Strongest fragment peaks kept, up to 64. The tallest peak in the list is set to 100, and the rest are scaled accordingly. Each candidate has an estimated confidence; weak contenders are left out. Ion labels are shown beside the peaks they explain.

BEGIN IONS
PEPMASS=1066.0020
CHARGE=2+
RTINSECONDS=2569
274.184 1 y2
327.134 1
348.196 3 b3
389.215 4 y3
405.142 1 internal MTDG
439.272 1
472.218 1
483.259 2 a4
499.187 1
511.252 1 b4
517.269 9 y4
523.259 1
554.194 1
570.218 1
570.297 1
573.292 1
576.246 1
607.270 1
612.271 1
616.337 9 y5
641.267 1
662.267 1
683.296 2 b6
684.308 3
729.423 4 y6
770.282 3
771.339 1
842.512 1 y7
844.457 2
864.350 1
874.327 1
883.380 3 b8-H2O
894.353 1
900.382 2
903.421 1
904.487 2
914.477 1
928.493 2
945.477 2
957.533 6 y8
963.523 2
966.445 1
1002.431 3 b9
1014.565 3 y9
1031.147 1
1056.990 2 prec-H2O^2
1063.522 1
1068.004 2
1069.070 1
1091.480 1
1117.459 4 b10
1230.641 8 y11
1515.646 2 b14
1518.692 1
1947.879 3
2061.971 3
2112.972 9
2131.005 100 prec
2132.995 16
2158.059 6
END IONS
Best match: IAYYGDSMTDGDLIVQDVR - almost certain
Monoisotopic mass: 2129.9939 Da | Mass error: -2.1 ppm | Explained intensity: 66% | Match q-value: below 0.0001 | Residues whose order the peaks leave open: I1-Y3, G5-D6, S7-M8, V18-R19

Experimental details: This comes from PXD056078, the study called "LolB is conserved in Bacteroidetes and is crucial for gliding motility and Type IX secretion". The analysed material came from Flavobacterium johnsoniae. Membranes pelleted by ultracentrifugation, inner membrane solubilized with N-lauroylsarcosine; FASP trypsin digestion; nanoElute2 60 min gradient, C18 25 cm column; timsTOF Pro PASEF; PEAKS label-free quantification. The sample was digested using trypsin. Acquired on timsTOF Pro.